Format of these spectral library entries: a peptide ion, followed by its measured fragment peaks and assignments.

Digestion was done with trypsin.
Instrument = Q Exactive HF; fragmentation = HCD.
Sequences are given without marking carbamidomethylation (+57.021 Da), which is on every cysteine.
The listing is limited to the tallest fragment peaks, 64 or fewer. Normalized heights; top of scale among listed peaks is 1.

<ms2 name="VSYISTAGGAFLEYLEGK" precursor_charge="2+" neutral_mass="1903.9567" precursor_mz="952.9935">
<moz>136.076 147.112 187.107 203.121 204.134 213.087 223.156 243.132 249.159 251.103 277.156 293.113 298.177 315.164 326.169 332.160 333.172 350.170 364.185 390.198 433.208 435.259 446.259 463.254 609.324 650.356 704.361 705.351 738.358 765.374 810.884 851.440 864.440 895.386 899.408 912.767 913.113 913.443 920.977 944.467 955.477 998.523 999.511 1011.514 1024.487 1069.543 1126.579 1141.573 1174.573 1177.641 1183.596 1254.640 1256.624 1288.629 1355.684 1357.710 1406.670 1407.706 1417.660 1424.684 1442.706 1555.777 1556.785 1620.763</moz>
<RelativeIntensity>0.93 0.07 0.09 0.12 0.19 0.20 0.08 0.07 0.21 0.09 0.08 0.08 0.09 0.12 0.15 0.69 0.16 0.29 0.11 0.10 0.07 0.13 0.18 0.07 0.29 0.09 0.07 0.07 0.23 0.13 0.24 0.18 0.08 0.07 0.08 0.13 0.24 0.08 0.24 0.07 0.07 0.24 0.10 0.11 0.07 0.13 0.25 0.09 0.15 0.07 1.00 0.40 0.08 0.09 0.32 0.08 0.08 0.08 0.07 0.07 0.69 0.09 0.14 0.17</RelativeIntensity>
<ann>"immonium Y" "y(1)" "b(2)" "" "y(2)" "" "" "int. LE" "int. YI-CO" "int. SY" "int. YI" "int. EY" "" "y(3)-H2O" "" "b(3)-H2O" "y(3)" "b(3)" "int. SYI" "int. FLE" "" "a(4)" "y(4)" "b(4)" "y(5)" "" "b(7)-H2O" "" "y(6)" "" "" "y(7)" "" "" "" "" "" "" "" "p-NH3++" "" "y(8)" "" "" "" "y(9)" "y(10)" "" "" "" "y(11)" "y(12)" "" "" "y(13)" "" "" "" "" "y(14)-H2O" "y(14)" "y(15)" "y(15) M+1" ""</ann>
</ms2>
Posterior probability: 90%

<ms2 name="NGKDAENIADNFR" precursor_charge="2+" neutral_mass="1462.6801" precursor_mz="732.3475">
<moz>102.055 120.081 129.102 147.112 175.119 183.112 186.124 196.108 199.071 201.123 211.106 217.082 219.113 226.117 245.074 261.156 282.157 283.139 304.035 326.133 336.167 355.125 371.203 372.188 389.212 398.165 415.191 436.230 488.282 551.255 571.918 583.236 594.276 602.324 615.270 622.291 623.781 646.815 675.315 675.824 698.380 714.820 715.405 723.339 723.835 730.268 735.377 798.446 849.425 850.411 862.439 962.438 973.470 978.453 990.491 991.480 1049.499 1056.481 1090.498 1120.533 1128.584 1164.526 1170.572 1234.563</moz>
<RelativeIntensity>0.10 0.13 0.74 0.11 0.12 0.32 0.11 0.11 0.10 0.50 0.18 0.10 0.10 0.11 0.33 0.42 0.11 0.32 0.09 0.26 0.09 0.09 0.18 0.30 0.27 0.09 0.21 0.33 0.22 0.17 0.10 0.09 0.27 0.35 0.09 0.57 0.09 0.34 0.13 0.20 0.10 0.12 0.28 0.25 0.48 0.23 0.18 0.15 0.39 0.09 0.23 0.19 0.12 0.33 0.20 0.09 0.58 0.12 0.14 0.09 0.09 1.00 0.11 0.22</RelativeIntensity>
<ann>"immonium E" "immonium F" "" "" "y(1)" "" "int. GK" "" "" "" "" "" "" "" "" "" "b(3)-H2O" "b(3)-NH3" "" "" "" "" "" "int. GKDA" "" "b(4)-NH3" "b(4)" "y(3)" "" "y(4)" "" "" "" "" "b(6)" "y(5)" "" "y(11)++" "y(12)++" "" "" "" "" "p-H2O++" "p-NH3++" "" "y(6)" "" "y(7)" "" "" "" "" "y(8)" "" "" "y(9)" "" "" "" "" "y(10)" "" ""</ann>
</ms2>
Posterior probability: 99%

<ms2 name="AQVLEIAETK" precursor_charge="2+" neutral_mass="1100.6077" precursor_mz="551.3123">
<moz>84.045 84.081 86.097 89.071 100.277 101.071 102.055 110.072 120.081 129.102 130.086 136.075 147.112 155.081 159.091 166.050 172.108 175.119 183.076 185.164 191.118 199.070 200.102 200.137 213.158 215.138 219.113 243.134 248.160 254.151 282.144 299.170 314.169 342.199 359.191 377.199 396.257 401.285 415.181 443.212 448.241 506.786 524.268 534.283 542.285 546.272 561.323 571.385 608.337 655.361 672.351 690.366 696.311 707.411 718.326 783.345 803.449 845.460 847.362 882.412 884.499 902.517 946.427 1013.550</moz>
<RelativeIntensity>0.04 0.07 0.25 0.32 0.03 0.03 0.07 0.03 0.12 0.18 0.03 0.08 0.08 0.04 0.03 0.09 0.07 0.07 0.32 0.03 0.08 0.03 1.00 0.03 0.05 0.03 0.03 0.06 0.16 0.02 0.03 0.25 0.03 0.04 0.05 0.08 0.04 0.03 0.04 0.02 0.13 0.10 0.03 0.03 0.05 0.04 0.16 0.05 0.03 0.03 0.04 0.31 0.02 0.09 0.10 0.04 0.55 0.04 0.10 0.03 0.03 0.68 0.02 0.08</RelativeIntensity>
<ann>"immonium E-H2O" "immonium K-NH3" "immonium L/I" "" "" "immonium Q" "immonium E" "" "" "y(1)-H2O" "y(1)-NH3" "" "y(1)" "" "" "" "a(2)" "" "b(2)-NH3" "int. VL-CO" "" "" "b(2)" "" "int. VL" "int. LE-CO" "" "int. LE" "y(2)" "" "b(3)-NH3" "b(3)" "int. EIA" "int. VLE" "y(3)-H2O" "y(3)" "" "" "" "int. EIAE" "y(4)" "y(9)-H2O++" "b(5)-NH3" "" "" "" "y(5)" "" "" "" "y(6)-H2O" "y(6)" "" "b(7)-H2O" "" "" "y(7)" "" "" "" "y(8)-H2O" "y(8)" "" "y(9)-NH3"</ann>
</ms2>
Posterior probability: 99%

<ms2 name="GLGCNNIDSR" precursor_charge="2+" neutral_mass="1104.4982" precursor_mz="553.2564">
<moz>84.045 84.081 86.097 87.056 101.070 110.071 116.070 129.102 130.086 133.043 136.075 143.081 143.117 147.112 161.092 171.076 171.112 175.118 187.143 189.085 197.127 215.138 218.058 228.132 245.159 246.180 258.107 262.150 266.126 275.079 289.096 307.142 310.175 377.176 423.682 446.257 451.173 459.754 468.201 490.257 496.246 510.276 535.793 544.788 575.296 604.307 609.326 673.399 684.323 686.325 701.313 703.356 718.348 719.341 730.420 797.404 831.475 850.391 863.372 878.372 890.444 918.509 935.202 935.395</moz>
<RelativeIntensity>0.08 0.29 0.57 0.07 0.10 0.11 0.20 0.41 0.14 0.40 0.15 0.18 1.00 0.37 0.29 0.15 0.37 0.08 0.10 0.30 0.11 0.23 0.15 0.08 0.08 0.08 0.17 0.80 0.07 0.08 0.07 0.08 0.30 0.35 0.07 0.08 0.08 0.42 0.07 0.14 0.08 0.16 0.07 0.10 0.11 0.28 0.11 0.10 0.13 0.10 0.08 0.09 0.59 0.09 0.25 0.16 0.20 0.08 0.12 0.14 0.09 0.58 0.07 0.91</RelativeIntensity>
<ann>"" "" "immonium L/I" "immonium N" "" "" "" "" "" "immonium C(cam)" "" "" "a(2)" "" "" "" "b(2)" "y(1)" "" "" "" "" "int. GC" "b(3)" "" "" "" "y(2)" "" "int. CN" "" "" "" "y(3)" "" "" "" "" "y(8)++" "y(4)" "" "" "" "" "" "y(5)" "" "" "" "" "y(6)-NH3" "" "y(6)" "" "" "" "" "" "" "y(7)" "" "" "" "y(8)"</ann>
</ms2>
Posterior probability: 99%

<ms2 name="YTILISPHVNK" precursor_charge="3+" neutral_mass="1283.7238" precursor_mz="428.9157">
<moz>91.054 110.071 119.049 120.081 129.102 130.067 130.086 136.063 136.075 143.118 147.112 169.133 171.112 175.119 187.144 192.101 193.098 197.128 199.180 201.123 202.086 204.134 215.139 227.174 228.134 235.119 237.122 247.106 261.157 265.117 297.671 328.222 341.189 347.156 359.028 390.671 397.733 420.258 421.220 432.256 441.213 454.270 466.242 468.713 472.201 497.284 500.713 534.303 553.762 556.240 557.254 585.760 594.333 629.302 663.357 681.367 686.385 693.300 716.335 780.332 794.450 907.533 936.415 1000.419</moz>
<RelativeIntensity>0.09 0.10 0.05 0.12 0.21 0.04 0.08 0.04 1.00 0.27 0.13 0.04 0.15 0.07 0.29 0.30 0.09 0.07 0.40 0.06 0.05 0.06 0.17 0.21 0.04 0.06 0.28 0.09 0.04 0.12 0.06 0.04 0.05 0.03 0.06 0.04 0.04 0.05 0.04 0.04 0.03 0.04 0.03 0.06 0.04 0.11 0.12 0.04 0.05 0.04 0.06 0.09 0.29 0.06 0.05 0.34 0.04 0.04 0.06 0.11 0.35 0.20 0.11 0.05</RelativeIntensity>
<ann>"" "immonium H" "" "" "y(1)-H2O" "" "y(1)-NH3" "" "immonium Y" "" "y(1)" "" "" "" "int. TI-CO" "" "" "int. TI-H2O" "int. IL-CO" "int. IS" "" "" "int. TI" "int. IL" "" "int. PH" "a(2)" "b(2)-H2O" "y(2)" "b(2)" "y(5)++" "int. TIL" "y(6)++" "" "" "" "y(7)++" "" "int. SPHV" "" "" "y(8)++" "" "" "" "y(4)" "" "" "" "" "" "" "y(5)" "" "y(6)-H2O" "y(6)" "" "" "" "" "y(7)" "y(8)" "" ""</ann>
</ms2>
Posterior probability: 99%

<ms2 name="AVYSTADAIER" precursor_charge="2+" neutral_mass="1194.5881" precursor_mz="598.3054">
<moz>84.045 84.081 86.097 95.822 101.071 110.071 117.102 120.081 129.102 132.077 136.075 143.118 145.097 147.112 155.081 171.098 171.112 173.092 175.119 200.102 215.138 219.114 223.107 226.081 233.091 243.107 243.133 251.102 260.105 304.161 311.134 334.137 334.176 379.195 403.197 413.706 417.245 488.282 495.236 504.243 545.271 548.745 589.303 603.306 622.281 659.344 674.345 678.830 687.838 725.359 767.353 775.392 780.345 826.401 827.389 844.406 862.425 889.427 905.501 936.451 953.437 989.468 1007.471 1025.488</moz>
<RelativeIntensity>0.07 0.07 0.10 0.04 0.06 0.06 0.04 0.13 0.20 0.07 1.00 0.78 0.04 0.05 0.06 0.04 0.41 0.08 0.19 0.04 0.05 0.04 0.15 0.04 0.04 0.05 0.04 0.12 0.04 0.06 0.10 0.07 0.08 0.13 0.04 0.04 0.05 0.30 0.04 0.06 0.04 0.05 0.04 0.28 0.04 0.04 0.43 0.06 0.04 0.04 0.06 0.59 0.08 0.13 0.05 0.07 0.94 0.05 0.05 0.11 0.10 0.07 0.05 0.84</RelativeIntensity>
<ann>"immonium E-H2O" "" "immonium L/I" "" "" "" "" "" "" "" "immonium Y" "a(2)" "int. TA-CO" "" "int. TA-H2O" "" "b(2)" "int. TA" "y(1)" "" "int. IE-CO" "" "int. YS-CO" "" "int. YS-H2O" "" "int. IE" "int. YS" "" "y(2)" "" "" "b(3)" "y(7)-H2O++" "b(4)-H2O" "" "y(3)" "y(4)" "" "b(5)-H2O" "" "" "" "y(5)" "" "" "y(6)" "" "" "" "" "y(7)" "" "" "" "y(8)-H2O" "y(8)" "" "" "" "" "" "y(9)-H2O" "y(9)"</ann>
</ms2>
Posterior probability: 90%